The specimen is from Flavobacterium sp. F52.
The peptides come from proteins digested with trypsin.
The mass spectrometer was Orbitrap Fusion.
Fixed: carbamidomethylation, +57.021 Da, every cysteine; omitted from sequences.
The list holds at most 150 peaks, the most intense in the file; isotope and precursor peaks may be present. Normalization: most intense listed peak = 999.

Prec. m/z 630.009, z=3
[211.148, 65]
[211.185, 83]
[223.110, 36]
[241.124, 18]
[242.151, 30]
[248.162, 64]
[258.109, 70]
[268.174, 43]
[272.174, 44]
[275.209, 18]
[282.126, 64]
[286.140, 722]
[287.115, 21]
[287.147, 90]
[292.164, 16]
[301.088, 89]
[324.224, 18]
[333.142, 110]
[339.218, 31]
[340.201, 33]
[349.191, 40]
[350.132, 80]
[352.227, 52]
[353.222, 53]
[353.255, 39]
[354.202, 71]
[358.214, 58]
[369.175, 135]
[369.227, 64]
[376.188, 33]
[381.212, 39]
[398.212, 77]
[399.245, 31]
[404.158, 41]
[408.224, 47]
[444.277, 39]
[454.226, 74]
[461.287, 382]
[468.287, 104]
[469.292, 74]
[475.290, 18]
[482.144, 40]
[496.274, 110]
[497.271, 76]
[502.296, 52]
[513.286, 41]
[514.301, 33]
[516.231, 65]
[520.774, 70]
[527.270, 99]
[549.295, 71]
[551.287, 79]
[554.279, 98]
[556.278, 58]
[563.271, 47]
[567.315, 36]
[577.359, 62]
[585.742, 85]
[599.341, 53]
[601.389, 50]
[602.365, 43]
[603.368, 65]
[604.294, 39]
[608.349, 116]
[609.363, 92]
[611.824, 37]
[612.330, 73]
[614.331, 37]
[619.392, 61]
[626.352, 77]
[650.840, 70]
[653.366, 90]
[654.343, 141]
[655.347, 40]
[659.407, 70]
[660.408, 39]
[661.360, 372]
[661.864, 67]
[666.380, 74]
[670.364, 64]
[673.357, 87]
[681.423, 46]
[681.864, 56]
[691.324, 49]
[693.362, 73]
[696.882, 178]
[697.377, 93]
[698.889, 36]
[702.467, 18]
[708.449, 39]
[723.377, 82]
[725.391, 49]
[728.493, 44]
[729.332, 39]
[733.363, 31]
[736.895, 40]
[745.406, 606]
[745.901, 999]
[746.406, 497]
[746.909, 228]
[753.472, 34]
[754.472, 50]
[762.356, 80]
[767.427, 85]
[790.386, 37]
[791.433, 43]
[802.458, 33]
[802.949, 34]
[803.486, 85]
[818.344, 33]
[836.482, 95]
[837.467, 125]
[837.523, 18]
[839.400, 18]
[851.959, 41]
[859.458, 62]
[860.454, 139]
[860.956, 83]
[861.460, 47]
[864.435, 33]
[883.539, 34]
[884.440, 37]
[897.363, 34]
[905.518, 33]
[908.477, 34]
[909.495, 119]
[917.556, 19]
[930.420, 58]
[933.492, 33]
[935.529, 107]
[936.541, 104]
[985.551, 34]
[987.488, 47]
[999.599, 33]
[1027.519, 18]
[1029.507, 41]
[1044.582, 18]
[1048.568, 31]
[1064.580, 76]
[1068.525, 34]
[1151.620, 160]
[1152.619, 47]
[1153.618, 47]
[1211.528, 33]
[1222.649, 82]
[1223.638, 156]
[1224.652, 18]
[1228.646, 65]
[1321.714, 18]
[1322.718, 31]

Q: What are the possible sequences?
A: GLDLPAVASEVLDFWKK (99%)

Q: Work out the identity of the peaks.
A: 745.901: y13^2 isotope | 286.140: b3 | 745.406: y13^2 | 746.406: y13^2 2nd isotope | 461.287: y3 | 661.360: y11^2 | 746.909: y13^2 3rd isotope | 696.882: y12^2 | 1151.620: y9 | 608.349: y4 | 496.274: b5 | 935.529: y7 | 836.482: y6 | 697.377: y12^2 isotope | 723.377: y5 | 1222.649: y10 | 1064.580: y8 | 666.380: b7 | 549.295: b6-H2O | 661.864: y11^2 isotope | 859.458: y15^2 | 1152.619: y9 isotope | 1153.618: y9 2nd isotope | 736.895: y13-NH3^2 | 381.212: b4-H2O | 611.824: y10^2 | 567.315: b6 | 376.188: internal LDF | 242.151: internal AVA | 275.209: y2 | 1321.714: y11

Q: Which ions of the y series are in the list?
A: y2, y3, y4, y5, y6, y7, y8, y9, y10, y11, y12, y13 and y15.

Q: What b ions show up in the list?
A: b3, b5, b6 and b7.